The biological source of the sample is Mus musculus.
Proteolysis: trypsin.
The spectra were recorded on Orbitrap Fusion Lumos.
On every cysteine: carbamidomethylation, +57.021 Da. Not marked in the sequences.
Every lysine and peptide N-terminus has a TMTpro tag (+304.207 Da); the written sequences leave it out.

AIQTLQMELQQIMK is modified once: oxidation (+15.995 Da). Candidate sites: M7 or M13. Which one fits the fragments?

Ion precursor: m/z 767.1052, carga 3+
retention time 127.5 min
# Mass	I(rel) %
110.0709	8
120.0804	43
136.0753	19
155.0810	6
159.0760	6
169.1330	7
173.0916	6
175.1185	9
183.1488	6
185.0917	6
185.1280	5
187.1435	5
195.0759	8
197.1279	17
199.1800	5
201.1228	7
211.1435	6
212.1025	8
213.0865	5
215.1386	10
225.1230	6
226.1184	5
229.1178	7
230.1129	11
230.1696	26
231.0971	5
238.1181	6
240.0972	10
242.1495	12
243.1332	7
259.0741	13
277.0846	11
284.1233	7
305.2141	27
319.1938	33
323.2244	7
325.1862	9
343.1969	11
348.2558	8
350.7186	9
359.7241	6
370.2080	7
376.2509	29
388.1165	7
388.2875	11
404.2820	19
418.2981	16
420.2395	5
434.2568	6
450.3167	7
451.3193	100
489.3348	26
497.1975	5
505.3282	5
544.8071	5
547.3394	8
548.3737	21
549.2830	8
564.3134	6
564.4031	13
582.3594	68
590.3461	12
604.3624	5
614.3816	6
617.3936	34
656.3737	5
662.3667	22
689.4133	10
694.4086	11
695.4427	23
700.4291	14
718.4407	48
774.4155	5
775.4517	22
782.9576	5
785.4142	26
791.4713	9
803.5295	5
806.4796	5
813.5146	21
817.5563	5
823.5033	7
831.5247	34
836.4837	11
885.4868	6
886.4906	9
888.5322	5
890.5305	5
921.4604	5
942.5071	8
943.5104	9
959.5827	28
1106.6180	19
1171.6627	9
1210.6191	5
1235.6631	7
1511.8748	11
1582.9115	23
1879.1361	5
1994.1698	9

With the modification at M7, the peptide reads AIQTLQM[Oxidation]ELQQIMK. M7, not M13, is consistent with y(2) at 582.3594, y(3) at 695.4427 and b(7) at 1106.6180.

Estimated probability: 0.99
Peak identities:
- 305.2141: cleaved tag
- 325.1862: int(IQT-H2O)
- 343.1969: int(IQT)
- 348.2558: a(1)
- 370.2080: int(LQQ)
- 376.2509: b(1)
- 451.3193: y(1)
- 489.3348: b(2)
- 582.3594: y(2)
- 617.3936: b(3)
- 695.4427: y(3)
- 700.4291: b(4)-H2O
- 718.4407: b(4)
- 803.5295: a(5)
- 806.4796: y(4)-NH3
- 813.5146: b(5)-H2O
- 823.5033: y(4)
- 831.5247: b(5)
- 959.5827: b(6)
- 1106.6180: b(7)
- 1171.6627: b(8)-CH4SO
- 1235.6631: b(8)